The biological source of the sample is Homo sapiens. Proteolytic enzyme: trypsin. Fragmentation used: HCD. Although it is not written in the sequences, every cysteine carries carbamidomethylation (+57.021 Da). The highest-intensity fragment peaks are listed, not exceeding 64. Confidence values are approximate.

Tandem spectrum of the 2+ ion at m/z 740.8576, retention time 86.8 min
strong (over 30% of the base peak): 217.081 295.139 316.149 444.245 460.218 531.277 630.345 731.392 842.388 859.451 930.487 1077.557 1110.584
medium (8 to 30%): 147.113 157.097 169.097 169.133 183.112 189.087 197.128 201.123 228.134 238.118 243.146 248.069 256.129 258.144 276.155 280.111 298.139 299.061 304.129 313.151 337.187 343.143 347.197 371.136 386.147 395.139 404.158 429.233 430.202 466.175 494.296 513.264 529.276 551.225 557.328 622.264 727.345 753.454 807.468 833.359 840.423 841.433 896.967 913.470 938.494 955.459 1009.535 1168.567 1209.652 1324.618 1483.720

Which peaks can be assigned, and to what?
y1	147.113
b1	157.097
internal PA	169.097
internal TV-H2O	183.112
internal TV	201.123
internal SPA-H2O	238.118
internal SC	248.069
internal SPA	256.129
y2-H2O	258.144
y2	276.155
internal PAE	298.139
b3-H2O	386.147
internal SCF	395.139
b3	404.158
y4	444.245
internal SCFA	466.175
y5-H2O	513.264
y5	531.277
b4	551.225
b5	622.264
y6	630.345
y7	731.392
b7-H2O	833.359
y8-H2O	841.433
y8	859.451
y9	930.487
y10	1077.557
y12	1324.618

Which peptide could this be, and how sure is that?
[+43.0058]-LSCFAQTVSPAEK (confident, 99%)